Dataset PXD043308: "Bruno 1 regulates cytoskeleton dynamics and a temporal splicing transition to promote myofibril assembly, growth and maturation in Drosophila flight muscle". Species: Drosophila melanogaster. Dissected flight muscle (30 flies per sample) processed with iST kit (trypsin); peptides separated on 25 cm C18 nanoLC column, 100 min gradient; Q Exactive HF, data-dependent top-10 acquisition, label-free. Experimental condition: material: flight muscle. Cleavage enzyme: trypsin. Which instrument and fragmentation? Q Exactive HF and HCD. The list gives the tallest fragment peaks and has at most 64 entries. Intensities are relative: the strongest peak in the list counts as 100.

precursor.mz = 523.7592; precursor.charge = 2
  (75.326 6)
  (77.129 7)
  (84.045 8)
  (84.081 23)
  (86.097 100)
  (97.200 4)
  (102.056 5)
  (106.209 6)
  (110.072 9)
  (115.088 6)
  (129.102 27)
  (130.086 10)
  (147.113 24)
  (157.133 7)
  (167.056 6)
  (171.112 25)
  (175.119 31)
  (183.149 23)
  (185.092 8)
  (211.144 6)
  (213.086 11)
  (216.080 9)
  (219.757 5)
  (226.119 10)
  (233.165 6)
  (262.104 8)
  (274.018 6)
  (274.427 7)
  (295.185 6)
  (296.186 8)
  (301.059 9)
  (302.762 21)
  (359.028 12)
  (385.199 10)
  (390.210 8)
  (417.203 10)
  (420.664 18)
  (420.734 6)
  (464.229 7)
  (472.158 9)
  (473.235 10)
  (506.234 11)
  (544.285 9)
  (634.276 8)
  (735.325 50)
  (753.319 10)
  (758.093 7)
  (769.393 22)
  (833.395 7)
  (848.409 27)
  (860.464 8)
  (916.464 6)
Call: TPLTEDQSR
ID confidence: 0.99
Modified residues: none; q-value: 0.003; From protein: IA-2 protein tyrosine phosphatase, isoform C (IA-2, Q9VPV8); Protein's organism: Drosophila melanogaster; Precursor neutral mass: 1045.504 Da; Residues whose order the peaks leave open: E5-D6, Q7-S8
Identified fragments:
  (75.326 6) [unknown]
  (77.129 7) [unknown]
  (84.045 8) [imm E-H2O]
  (84.081 23) [unknown]
  (86.097 100) [imm L/I]
  (97.200 4) [unknown]
  (102.056 5) [imm E]
  (106.209 6) [unknown]
  (110.072 9) [unknown]
  (115.088 6) [unknown]
  (129.102 27) [unknown]
  (130.086 10) [unknown]
  (147.113 24) [unknown]
  (157.133 7) [unknown]
  (167.056 6) [unknown]
  (171.112 25) [a2+]
  (175.119 31) [y1+]
  (183.149 23) [unknown]
  (185.092 8) [unknown]
  (211.144 6) [unknown]
  (213.086 11) [unknown]
  (216.080 9) [unknown]
  (219.757 5) [unknown]
  (226.119 10) [unknown]
  (233.165 6) [unknown]
  (262.104 8) [unknown]
  (274.018 6) [unknown]
  (274.427 7) [unknown]
  (295.185 6) [unknown]
  (296.186 8) [unknown]
  (301.059 9) [unknown]
  (302.762 21) [unknown]
  (359.028 12) [unknown]
  (385.199 10) [unknown]
  (390.210 8) [y3+]
  (417.203 10) [unknown]
  (420.664 18) [unknown]
  (420.734 6) [unknown]
  (464.229 7) [y8-H2O++]
  (472.158 9) [unknown]
  (473.235 10) [y8++]
  (506.234 11) [unknown]
  (544.285 9) [unknown]
  (634.276 8) [y5+]
  (735.325 50) [y6+]
  (753.319 10) [unknown]
  (758.093 7) [unknown]
  (769.393 22) [unknown]
  (833.395 7) [unknown]
  (848.409 27) [y7+]
  (860.464 8) [unknown]
  (916.464 6) [unknown]